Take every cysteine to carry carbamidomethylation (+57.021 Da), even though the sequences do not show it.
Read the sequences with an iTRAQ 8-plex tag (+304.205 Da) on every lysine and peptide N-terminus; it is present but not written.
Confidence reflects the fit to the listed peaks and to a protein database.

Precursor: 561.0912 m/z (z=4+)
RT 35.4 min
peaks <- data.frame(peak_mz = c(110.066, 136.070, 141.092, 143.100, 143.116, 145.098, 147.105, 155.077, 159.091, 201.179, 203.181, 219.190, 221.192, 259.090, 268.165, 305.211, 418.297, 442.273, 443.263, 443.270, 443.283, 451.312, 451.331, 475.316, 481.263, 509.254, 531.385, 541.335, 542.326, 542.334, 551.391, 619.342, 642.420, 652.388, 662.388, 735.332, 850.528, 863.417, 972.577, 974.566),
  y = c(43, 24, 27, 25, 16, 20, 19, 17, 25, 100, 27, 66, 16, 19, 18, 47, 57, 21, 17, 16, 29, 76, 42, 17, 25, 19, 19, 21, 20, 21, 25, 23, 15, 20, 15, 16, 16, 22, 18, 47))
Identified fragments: y1 (451.312); y3 (652.388); y5 (850.528); b1 (418.297); b2 (531.385); y7-NH3++ (542.326); b3-H2O (642.420); whole tag (305.211)
Candidate peptides: {"LLEPGLVDHIVVSNK": "90%"}
Modifications: only the fixed ones
Molecular formula: C88[13C]14H173N25[15N]2O28
Explained intensity: 24%
Cleavages seen: 5 of 14
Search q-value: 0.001

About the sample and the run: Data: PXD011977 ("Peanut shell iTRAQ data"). Organism of origin: Arachis hypogaea. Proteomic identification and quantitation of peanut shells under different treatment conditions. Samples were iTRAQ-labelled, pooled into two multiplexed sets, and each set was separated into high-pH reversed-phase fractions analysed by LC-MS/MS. Digestion protease: trypsin. What were the spectra measured on? TripleTOF 5600.